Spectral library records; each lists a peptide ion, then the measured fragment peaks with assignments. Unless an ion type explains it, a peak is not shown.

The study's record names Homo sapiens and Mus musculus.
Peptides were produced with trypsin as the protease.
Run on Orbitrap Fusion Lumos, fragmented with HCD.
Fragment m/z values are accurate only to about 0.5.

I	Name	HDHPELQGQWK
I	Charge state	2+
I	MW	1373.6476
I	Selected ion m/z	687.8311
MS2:
129.2; 164 = y1-H2O
147.3; 254 = y1
159.2; 294 = imm. W
225.1; 78 = a2
235.4; 240 = b2-H2O
253.3; 1000 = b2
316.3; 95 = y2-NH3
333.4; 285 = y2
372.2; 959 = b3-H2O
373.3; 163 = b3-H2O M+1
390.2; 291 = b3
518.3; 248 = y4
521.8; 93 = b9^2
562.0; 378 = y9^2
619.5; 247 = y10^2
629.4; 88 = y5-NH3
679.2; 770 = precursor-H2O^2
729.3; 68 = b6
985.7; 240 = y8
Estimated confidence: 99%